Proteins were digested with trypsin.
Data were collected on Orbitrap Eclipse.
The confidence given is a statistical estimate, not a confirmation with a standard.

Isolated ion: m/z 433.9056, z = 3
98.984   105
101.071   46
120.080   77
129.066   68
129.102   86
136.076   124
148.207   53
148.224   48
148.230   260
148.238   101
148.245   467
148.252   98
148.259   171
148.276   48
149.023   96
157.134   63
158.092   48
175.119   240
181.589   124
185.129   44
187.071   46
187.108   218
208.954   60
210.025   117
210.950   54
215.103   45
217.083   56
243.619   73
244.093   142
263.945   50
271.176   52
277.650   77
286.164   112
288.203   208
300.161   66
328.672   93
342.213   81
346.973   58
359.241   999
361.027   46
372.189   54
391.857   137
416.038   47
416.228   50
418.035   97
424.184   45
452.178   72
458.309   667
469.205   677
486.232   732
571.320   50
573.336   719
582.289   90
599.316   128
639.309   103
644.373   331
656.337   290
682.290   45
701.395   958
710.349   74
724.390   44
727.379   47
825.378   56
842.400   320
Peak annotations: GA-CO internal (101.071); GA internal (129.066); AL-CO internal (157.134); y1-NH3 (158.092); y1 (175.119); AL internal (185.129); AD internal (187.071); DV-CO internal (187.108); DV internal (215.103); b4^2 (243.619); EN internal (244.093); y2-NH3 (271.176); y2 (288.203); b5^2 (300.161); b6^2 (328.672); y3-NH3 (342.213); y3 (359.241); b3 (372.189); y4 (458.309); b4-NH3 (469.205); b4 (486.232); a5 (571.320); y5 (573.336); b5-NH3 (582.289); b5 (599.316); b6-NH3 (639.309); y6 (644.373); b6 (656.337); y7 (701.395); b7-NH3 (710.349); b7 (727.379); b8-NH3 (825.378); b8 (842.400)
ID: KENNLGADVALR 0.99
Modified residues: none
Mass error: +0.5 ppm
Explained intensity: 72%
Cleavages seen: 9 of 11
Order taken from the database: K1-N3